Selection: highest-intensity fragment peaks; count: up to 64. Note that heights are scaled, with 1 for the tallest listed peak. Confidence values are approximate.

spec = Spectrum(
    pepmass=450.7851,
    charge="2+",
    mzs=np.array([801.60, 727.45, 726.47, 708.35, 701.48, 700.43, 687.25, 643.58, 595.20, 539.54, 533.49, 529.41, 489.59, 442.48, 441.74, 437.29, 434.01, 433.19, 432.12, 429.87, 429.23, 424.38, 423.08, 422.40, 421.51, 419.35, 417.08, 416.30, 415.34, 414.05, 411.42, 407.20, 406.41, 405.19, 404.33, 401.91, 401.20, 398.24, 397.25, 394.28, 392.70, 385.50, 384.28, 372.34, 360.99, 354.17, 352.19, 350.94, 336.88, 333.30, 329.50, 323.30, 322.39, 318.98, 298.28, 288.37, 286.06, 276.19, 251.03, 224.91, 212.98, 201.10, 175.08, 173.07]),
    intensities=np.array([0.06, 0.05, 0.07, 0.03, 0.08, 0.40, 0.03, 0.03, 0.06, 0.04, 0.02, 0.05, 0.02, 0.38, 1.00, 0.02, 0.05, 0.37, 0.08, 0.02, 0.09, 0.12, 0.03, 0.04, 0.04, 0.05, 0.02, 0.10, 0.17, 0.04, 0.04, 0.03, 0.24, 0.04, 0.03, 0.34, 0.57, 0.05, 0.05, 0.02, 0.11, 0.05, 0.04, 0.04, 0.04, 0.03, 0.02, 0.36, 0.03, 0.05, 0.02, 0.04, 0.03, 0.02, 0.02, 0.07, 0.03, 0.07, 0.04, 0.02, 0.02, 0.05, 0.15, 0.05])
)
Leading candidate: EKNKILR (prob. 60%)
Precursor neutral mass: 899.556 Da
Explained peaks: y1 (175.08) | y2 (288.37) | b3-H2O (354.17) | b3 (372.34) | y3-NH3 (384.28) | y3 (401.20) | precursor-H2O²⁺ (441.74) | y4 (529.41) | y5 (643.58) | b6 (726.47)

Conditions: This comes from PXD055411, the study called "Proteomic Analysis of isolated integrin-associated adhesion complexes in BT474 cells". The biological material was derived from Homo sapiens. Conditions of this sample: strain: BT474; material: isolated integrin-associated adhesion complexes. Instrument used: LTQ FT. Fragments were measured at unit resolution, so match them within 0.5 m/z.